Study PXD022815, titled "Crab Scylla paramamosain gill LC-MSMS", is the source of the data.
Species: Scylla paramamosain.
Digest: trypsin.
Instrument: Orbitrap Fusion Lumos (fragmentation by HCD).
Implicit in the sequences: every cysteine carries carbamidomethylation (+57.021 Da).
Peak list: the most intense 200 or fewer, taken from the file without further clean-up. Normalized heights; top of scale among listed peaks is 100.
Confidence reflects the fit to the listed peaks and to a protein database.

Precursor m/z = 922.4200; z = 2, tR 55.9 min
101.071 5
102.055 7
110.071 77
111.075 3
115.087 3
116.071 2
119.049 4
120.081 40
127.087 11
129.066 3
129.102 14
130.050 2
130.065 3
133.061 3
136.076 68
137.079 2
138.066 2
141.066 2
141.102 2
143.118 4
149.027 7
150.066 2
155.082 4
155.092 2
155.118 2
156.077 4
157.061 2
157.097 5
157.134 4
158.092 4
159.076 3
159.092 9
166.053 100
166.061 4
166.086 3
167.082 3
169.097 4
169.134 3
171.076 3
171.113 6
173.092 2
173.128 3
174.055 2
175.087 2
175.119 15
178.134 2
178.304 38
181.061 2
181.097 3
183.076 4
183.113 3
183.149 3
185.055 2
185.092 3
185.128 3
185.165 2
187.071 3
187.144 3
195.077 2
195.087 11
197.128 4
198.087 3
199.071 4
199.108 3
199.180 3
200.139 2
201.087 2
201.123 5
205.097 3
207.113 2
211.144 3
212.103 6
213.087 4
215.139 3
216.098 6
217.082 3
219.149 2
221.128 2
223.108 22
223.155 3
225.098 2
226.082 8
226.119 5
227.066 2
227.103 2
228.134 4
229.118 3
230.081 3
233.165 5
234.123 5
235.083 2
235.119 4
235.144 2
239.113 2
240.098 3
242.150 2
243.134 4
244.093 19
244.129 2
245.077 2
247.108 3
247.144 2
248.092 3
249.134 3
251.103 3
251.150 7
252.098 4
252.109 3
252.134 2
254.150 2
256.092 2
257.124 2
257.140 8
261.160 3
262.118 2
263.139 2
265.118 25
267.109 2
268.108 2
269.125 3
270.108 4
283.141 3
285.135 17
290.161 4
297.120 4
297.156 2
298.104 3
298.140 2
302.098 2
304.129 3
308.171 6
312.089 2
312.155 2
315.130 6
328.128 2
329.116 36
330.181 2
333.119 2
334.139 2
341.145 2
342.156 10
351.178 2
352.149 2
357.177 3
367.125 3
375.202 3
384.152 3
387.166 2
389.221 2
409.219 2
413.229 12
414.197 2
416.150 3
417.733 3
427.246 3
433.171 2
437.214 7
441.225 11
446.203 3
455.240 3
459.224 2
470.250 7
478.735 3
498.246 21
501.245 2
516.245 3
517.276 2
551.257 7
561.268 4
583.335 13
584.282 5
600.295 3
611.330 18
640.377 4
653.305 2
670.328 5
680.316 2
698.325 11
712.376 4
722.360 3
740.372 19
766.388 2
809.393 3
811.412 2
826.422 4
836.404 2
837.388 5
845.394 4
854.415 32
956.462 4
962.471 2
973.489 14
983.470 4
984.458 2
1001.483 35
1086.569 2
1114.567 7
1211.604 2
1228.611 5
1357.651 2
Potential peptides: {"GVFHGLENFINEASYM[Oxidation]": "99%"}
Mods: oxidation on M16; Formula: C83H118N20O26S; Calculated monoisotopic mass: 1842.8247 Da; Precursor mass error: +0.4 ppm; Backbone bonds with an ion: 13 of 15; Specificity: one end was not made by the enzyme
Ion assignments: 102.055 imm E, 110.071 imm H, 111.075 imm H iso1, 120.081 imm F, 129.102 a2, 136.076 imm Y, 137.079 imm Y iso1, 141.066 internal AS-H2O, 143.118 internal GL-CO, 157.097 b2, 159.076 internal AS, 166.053 y1, 171.113 internal GL, 173.092 internal EA-CO, 183.076 internal EA-H2O, 195.087 internal HG, 200.139 internal IN-CO, 201.087 internal EA, 215.139 internal LE-CO, 216.098 internal EN-CO, 219.149 internal VF-CO, 223.108 internal SY-CO, 226.082 internal EN-H2O, 228.134 internal IN, 233.165 internal FI-CO, 234.123 internal NF-CO, 243.134 internal LE, 244.093 internal EN, 247.144 internal VF, 251.103 internal SY, 257.140 internal FH-CO, 261.160 internal FI, 262.118 internal NF, 265.118 y2-CH4SO, 285.135 internal FH, 297.120 internal NEA-H2O, 308.171 internal HGL, 315.130 internal NEA, 329.116 y2, 342.156 internal FHG, 352.149 y3-CH4SO, 357.177 internal LEN, 375.202 internal NFI, 413.229 a4, 414.197 internal GLEN, 416.150 y3, 437.214 internal HGLE, 441.225 b4, 455.240 internal FHGL, 470.250 a5, 498.246 b5, 501.245 b9^2+, 583.335 a6, 611.330 b6, 670.328 b12-H2O^2+, 712.376 a7, 722.360 b7-H2O, 740.372 b7, 826.422 a8, 836.404 b8-H2O, 837.388 b8-NH3, 854.415 b8, 973.489 a9, 983.470 b9-H2O, 984.458 b9-NH3, 1001.483 b9, 1086.569 a10, 1114.567 b10, 1228.611 b11, 1357.651 b12